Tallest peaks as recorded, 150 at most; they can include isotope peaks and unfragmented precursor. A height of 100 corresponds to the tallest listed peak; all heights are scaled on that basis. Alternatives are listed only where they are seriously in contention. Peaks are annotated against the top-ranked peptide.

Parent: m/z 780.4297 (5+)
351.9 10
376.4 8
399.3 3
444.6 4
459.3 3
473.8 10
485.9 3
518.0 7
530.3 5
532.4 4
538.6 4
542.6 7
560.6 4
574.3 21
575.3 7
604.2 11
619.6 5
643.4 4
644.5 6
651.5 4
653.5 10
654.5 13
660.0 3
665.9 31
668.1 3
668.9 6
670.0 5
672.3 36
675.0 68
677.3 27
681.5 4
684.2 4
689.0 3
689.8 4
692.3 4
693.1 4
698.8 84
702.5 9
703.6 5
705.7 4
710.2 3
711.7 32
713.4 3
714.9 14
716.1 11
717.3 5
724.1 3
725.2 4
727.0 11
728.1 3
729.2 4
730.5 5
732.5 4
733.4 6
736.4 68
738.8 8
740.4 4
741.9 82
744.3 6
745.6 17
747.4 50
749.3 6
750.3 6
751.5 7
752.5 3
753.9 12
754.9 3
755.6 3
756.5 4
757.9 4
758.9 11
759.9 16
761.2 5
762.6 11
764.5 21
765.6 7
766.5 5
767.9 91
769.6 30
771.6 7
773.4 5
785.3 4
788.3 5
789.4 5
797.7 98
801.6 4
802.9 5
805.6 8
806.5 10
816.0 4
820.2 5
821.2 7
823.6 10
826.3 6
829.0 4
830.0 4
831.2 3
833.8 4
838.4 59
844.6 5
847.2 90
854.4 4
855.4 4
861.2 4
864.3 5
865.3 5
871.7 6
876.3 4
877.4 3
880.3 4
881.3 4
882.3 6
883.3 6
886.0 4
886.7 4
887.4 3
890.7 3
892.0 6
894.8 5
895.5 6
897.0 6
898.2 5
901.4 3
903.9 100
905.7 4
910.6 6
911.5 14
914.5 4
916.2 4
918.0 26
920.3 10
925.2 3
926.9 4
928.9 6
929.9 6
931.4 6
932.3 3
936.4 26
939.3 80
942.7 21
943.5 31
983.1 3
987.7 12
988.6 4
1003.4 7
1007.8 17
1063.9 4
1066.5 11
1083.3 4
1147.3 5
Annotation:
376.4,y(1) +K[+229.1629]
473.8,y(4) 2+ +NVK[+229.1629]
604.2,y(6) 2+ +ME
654.5,y(7) 2+ +T
711.7,y(8) 2+ +N
797.7,y(10) 2+ +TA
847.2,y(11) 2+ +V
903.9,y(12) 2+ +L
939.3,y(13) 2+ +A
1007.8,y(14) 2+ +H
672.3,y(14) 3+
823.6,y(18) 3+
918.0,y(21) 3+ +PGE
1066.5,y(25) 3+
702.5,b(2) +[+229.1629]-K[+229.1629]D
351.9,b(2) 2+
574.3,b(6) 2+
675.0,b(14) 3+
698.8,b(15) 3+ +A
703.6,b(2) 13C
Best candidate: [+229.1629]-K[+229.1629]DGQM[+15.9949]LPGEDEPLHALVTANTMENVK[+229.1629]K[+229.1629]
P(correct): 0.99
Modifications: a TMT 6/10/11-plex tag on the N-terminus, a TMT 6/10/11-plex tag on K1, oxidation on M5, a TMT 6/10/11-plex tag on K26 and a TMT 6/10/11-plex tag on K27 | Molecular formula: C158[13C]16H289N39[15N]4O52S2 | Monoisotopic mass: 3897.1151 Da | Share of listed intensity explained: 39% | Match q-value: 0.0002 | Protein's organism: Homo sapiens | Measured neutral mass: 3897.112 Da | Residues the ladder does not order: K1-D2, G3-L6, P7-E9, D10-L13, T18-A19, M22-E23, N24-K26

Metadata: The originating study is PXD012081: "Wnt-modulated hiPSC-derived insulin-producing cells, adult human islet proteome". Species sampled: Homo sapiens. Sample conditions: run type: fraction series; material: hiPSC-derived pancreatic endocrine cells and adult pancreatic islets (mixed in TMT pool); extract: basic pH reversed-phase peptide fraction. Proteins were subjected to digestion with trypsin. Recorded with CID fragmentation (instrument: Orbitrap Fusion). Fragment m/z values are accurate only to about 0.5.